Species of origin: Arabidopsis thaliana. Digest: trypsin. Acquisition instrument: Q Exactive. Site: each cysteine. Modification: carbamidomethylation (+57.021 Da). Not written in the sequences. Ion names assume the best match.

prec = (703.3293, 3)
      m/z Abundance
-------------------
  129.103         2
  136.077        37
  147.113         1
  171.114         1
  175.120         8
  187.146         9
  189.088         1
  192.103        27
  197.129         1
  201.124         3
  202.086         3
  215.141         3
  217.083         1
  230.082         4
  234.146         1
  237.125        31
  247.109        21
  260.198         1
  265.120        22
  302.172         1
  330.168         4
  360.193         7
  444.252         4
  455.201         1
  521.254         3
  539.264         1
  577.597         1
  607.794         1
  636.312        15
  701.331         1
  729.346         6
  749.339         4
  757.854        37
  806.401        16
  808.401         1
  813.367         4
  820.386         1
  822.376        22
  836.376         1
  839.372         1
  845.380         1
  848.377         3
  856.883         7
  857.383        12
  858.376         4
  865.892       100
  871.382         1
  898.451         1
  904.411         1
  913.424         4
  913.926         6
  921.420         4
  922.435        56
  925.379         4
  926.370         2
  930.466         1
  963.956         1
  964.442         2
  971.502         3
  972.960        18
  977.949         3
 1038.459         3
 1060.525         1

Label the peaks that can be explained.
136.077 [immonium Y] | 175.120 [y1] | 187.146 [internal TI-CO] | 189.088 [internal SE-CO] | 197.129 [internal TI-H2O] | 201.124 [internal IS] | 215.141 [internal TI] | 217.083 [internal SE] | 237.125 [a2] | 247.109 [b2-H2O] | 265.120 [b2] | 302.172 [internal TIS] | 330.168 [internal ISE] | 360.193 [b3-H2O] | 521.254 [y4] | 539.264 [y8 2+] | 577.597 [y15 3+] | 607.794 [y9 2+] | 636.312 [y10 2+] | 729.346 [y12 2+] | 749.339 [y13-NH3 2+] | 757.854 [y13 2+] | 806.401 [y6] | 813.367 [y14-H2O 2+] | 822.376 [y14 2+] | 856.883 [y15-H2O 2+] | 857.383 [y15-NH3 2+] | 865.892 [y15 2+] | 904.411 [y7-NH3] | 913.424 [y16-H2O 2+] | 913.926 [y16-NH3 2+] | 922.435 [y16 2+] | 963.956 [y17-H2O 2+] | 964.442 [y17-NH3 2+] | 972.960 [y17 2+]

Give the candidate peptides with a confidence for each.
YTISEGGEGHRDWVSCVR
Probability correct: 0.99